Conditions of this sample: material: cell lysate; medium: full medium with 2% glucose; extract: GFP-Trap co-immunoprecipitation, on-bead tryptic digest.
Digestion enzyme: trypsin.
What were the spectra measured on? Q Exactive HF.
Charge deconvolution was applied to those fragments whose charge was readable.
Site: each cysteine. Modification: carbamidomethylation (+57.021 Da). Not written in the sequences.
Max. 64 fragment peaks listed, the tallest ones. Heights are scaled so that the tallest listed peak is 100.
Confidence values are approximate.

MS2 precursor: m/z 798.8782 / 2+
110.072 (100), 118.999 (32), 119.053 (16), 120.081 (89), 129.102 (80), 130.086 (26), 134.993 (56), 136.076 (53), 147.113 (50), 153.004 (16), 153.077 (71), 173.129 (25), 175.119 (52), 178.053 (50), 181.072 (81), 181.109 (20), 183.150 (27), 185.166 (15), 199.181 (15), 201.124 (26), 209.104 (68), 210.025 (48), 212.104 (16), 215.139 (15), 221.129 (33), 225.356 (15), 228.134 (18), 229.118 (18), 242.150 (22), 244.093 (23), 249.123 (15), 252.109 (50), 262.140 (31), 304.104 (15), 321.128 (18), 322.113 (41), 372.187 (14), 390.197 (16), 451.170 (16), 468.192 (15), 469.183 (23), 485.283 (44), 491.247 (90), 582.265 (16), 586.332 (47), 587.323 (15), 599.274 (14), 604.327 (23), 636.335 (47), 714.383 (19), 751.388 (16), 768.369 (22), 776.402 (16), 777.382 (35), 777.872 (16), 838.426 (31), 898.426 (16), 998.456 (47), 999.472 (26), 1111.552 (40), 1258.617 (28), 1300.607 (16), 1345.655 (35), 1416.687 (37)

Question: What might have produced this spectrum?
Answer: [Carbamyl]-HASFLCSFITQDK (90%)

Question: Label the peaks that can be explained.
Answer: imm. H 110.072; imm. F 120.081; y1-H2O 129.102; y1-NH3 130.086; y1 147.113; a1 153.077; b1 181.072; int. IT 215.139; int. QD 244.093; b2 252.109; y2 262.140; b3-H2O 321.128; y3-H2O 372.187; y3 390.197; b4-H2O 468.192; y4 491.247; y5 604.327; y6 751.388; y7 838.426; y8 998.456; y9 1111.552; y10 1258.617; y11 1345.655; y12 1416.687

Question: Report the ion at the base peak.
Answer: The peak at m/z 110.072 is assigned to imm. H, which represents the immonium ion of histidine.

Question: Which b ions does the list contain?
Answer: b1 and b2.

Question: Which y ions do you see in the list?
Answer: y1, y2, y3, y4, y5, y6, y7, y8, y9, y10, y11 and y12.